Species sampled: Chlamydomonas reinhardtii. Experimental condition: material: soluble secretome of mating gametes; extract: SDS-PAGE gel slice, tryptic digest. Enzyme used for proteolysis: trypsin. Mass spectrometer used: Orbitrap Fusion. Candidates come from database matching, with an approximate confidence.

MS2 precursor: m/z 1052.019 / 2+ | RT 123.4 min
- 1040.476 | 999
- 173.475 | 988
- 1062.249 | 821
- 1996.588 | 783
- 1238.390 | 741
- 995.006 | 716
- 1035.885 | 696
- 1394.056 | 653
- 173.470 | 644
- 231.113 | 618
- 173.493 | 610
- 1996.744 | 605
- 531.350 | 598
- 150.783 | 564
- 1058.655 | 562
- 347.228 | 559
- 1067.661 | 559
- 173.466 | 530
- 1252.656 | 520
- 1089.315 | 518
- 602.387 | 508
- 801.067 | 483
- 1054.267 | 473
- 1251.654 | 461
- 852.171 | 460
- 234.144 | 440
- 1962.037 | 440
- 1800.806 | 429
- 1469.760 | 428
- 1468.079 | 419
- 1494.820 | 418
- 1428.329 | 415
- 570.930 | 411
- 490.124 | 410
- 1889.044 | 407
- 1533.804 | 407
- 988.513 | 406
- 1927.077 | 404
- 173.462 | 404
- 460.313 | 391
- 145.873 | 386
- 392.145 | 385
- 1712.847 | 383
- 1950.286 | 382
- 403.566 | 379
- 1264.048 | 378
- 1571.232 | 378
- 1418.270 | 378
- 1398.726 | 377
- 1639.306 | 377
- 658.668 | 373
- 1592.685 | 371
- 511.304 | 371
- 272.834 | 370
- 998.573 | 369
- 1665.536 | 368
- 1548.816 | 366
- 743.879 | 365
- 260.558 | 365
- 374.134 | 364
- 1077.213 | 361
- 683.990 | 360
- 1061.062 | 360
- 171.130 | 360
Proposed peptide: EFDLEAFNTGDYVAAILSK
ID confidence: very likely
Elemental formula: C96H143N21O32 | Calculated mass: 2102.0208 Da | Backbone bonds with an ion: 9 of 18 | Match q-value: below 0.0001 | Stretches of unproven order: E1-D3, L4-E5, N8-V13, S18-K19
Assigned peaks:
y_2	234.144
y_3	347.228
y_4	460.313
y_5	531.350
y_6	602.387
y_12	1251.654
y_13	1398.726
y_14	1469.760
b_3	392.145
b_3-H2O	374.134
y_12 13C	1252.656